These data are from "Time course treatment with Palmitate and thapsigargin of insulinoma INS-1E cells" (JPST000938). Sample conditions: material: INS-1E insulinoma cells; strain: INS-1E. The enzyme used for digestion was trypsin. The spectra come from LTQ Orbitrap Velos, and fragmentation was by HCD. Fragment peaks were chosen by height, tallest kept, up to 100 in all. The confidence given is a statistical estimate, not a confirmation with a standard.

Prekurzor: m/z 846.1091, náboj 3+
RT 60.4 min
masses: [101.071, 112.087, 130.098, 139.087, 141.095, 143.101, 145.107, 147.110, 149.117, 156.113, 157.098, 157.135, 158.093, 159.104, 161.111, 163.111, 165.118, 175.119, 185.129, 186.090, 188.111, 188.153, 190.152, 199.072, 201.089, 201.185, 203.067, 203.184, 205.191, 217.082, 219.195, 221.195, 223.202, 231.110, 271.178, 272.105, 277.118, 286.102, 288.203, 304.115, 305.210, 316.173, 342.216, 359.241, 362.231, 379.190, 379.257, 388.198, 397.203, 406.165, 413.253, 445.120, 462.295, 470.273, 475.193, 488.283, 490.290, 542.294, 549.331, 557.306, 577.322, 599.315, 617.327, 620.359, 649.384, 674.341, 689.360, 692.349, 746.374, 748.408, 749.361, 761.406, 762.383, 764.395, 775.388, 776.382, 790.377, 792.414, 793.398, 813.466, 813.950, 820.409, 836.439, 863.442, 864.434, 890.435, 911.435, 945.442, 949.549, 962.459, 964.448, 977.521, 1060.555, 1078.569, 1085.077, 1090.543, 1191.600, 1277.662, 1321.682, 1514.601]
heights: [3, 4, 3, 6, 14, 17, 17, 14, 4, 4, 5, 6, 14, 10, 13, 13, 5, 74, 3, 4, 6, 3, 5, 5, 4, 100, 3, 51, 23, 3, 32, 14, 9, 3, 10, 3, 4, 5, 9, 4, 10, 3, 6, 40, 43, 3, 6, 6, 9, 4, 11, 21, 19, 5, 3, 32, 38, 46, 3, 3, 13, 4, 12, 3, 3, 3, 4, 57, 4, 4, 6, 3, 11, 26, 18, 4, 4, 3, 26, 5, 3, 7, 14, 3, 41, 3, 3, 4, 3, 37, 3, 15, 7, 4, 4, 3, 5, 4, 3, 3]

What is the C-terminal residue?
Arginine, written R.

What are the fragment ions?
175.12 [y1+ +R]; 288.20 [y2+ +L]; 359.24 [y3+ +A]; 488.28 [y4+ +E]; 617.33 [y5+ +E]; 764.40 [y6+ +F]; 911.44 [y7+ +M[Oxidation]]; 362.23 [b1+ +[iTRAQ8plex]-G]; 490.29 [b2+ +Q]; 577.32 [b3+ +S]; 692.35 [b4+ +D]; 793.40 [b5+ +T]; 864.43 [b6+ +A]; 977.52 [b7+ +I]; 1078.57 [b8+ +T]; 158.09 [y1-NH3+]; 271.18 [y2-NH3+]; 342.22 [y3-NH3+]; 470.27 [y4-H2O+]; 599.32 [y5-H2O+]; 746.37 [y6-H2O+]; 962.46 [y8-CH4SO+]; 674.34 [b4-H2O+]; 775.39 [b5-H2O+]; 776.38 [b5-NH3+]; 1060.56 [b8-H2O+]; 462.30 [a2+]; 549.33 [a3+]; 836.44 [a6+]; 157.14 [internal-AI-CO]; 185.13 [internal-AI]; 199.07 [internal-DT-H2O]; 201.09 [internal-EA]; 203.07 [internal-SD]; 217.08 [internal-DT]; 277.12 [internal-FE]; 286.10 [internal-SDT-H2O]; 304.12 [internal-SDT]; 406.17 [internal-FEE]; 649.38 [internal-TK[iTRAQ8plex]D]; 101.07 [Imm-Q]; 112.09 [Imm-R-NH3]; 305.21 [intact tag]

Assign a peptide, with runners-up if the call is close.
  [iTRAQ8plex]-GQSDTAITK[iTRAQ8plex]DM[Oxidation]FEEALR - 99%

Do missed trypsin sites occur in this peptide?
The peptide has 1, after K9.